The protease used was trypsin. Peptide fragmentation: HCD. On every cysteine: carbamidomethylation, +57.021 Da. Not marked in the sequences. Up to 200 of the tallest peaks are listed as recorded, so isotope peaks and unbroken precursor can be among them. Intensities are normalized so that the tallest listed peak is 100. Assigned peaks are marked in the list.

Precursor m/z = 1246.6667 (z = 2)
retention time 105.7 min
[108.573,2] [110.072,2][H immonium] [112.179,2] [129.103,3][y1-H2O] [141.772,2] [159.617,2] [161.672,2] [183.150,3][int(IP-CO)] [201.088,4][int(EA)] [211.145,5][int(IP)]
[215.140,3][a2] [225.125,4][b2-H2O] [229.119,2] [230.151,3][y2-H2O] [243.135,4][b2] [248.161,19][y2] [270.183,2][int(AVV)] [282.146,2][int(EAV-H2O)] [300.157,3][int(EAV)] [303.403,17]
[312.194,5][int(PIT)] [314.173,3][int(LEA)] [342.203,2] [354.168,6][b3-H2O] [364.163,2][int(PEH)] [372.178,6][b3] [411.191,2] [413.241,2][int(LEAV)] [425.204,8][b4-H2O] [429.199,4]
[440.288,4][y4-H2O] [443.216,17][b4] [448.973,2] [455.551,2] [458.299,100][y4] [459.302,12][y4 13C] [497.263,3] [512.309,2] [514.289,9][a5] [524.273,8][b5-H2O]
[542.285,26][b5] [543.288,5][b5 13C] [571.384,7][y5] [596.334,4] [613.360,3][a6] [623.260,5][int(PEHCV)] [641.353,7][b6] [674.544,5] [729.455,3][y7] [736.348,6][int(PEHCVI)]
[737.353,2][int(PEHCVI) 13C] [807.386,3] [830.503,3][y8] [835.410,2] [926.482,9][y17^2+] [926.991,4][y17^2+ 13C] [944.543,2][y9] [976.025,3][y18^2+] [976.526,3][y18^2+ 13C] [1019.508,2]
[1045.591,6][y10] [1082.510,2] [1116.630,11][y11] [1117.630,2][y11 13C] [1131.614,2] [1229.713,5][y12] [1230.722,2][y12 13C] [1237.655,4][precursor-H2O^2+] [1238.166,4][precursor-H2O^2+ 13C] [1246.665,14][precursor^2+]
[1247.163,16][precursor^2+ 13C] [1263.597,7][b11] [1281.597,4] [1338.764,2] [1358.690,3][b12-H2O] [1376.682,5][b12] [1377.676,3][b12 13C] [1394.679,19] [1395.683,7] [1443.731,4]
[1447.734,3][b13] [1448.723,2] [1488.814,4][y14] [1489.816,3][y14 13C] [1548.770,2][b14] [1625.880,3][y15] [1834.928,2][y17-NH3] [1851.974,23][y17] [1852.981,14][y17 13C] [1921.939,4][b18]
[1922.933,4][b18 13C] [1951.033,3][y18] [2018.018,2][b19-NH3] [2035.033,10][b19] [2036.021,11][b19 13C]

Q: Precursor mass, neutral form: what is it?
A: Neutral mass: 2491.319 Da; formula: (m/z − 1.00728) × 2.

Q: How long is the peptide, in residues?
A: Length: 23 residues.

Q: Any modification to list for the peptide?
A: No modification to report.

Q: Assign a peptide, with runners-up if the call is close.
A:
- ELEAVVPEHCVIATNTSAIPITK 99%

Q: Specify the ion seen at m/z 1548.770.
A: The peak at m/z 1548.770 comes from b14, that is, the first 14 residues (ELEAVVPEHCVIAT), charge 1+.

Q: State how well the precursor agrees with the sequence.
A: Compared with the calculated m/z (1246.6569), the error amounts to +7.9 ppm.

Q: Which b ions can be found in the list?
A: b2, b3, b4, b5, b6, b11, b12, b13, b14, b18 and b19.

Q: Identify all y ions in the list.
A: y2, y4, y5, y7, y8, y9, y10, y11, y12, y14, y15, y17 and y18.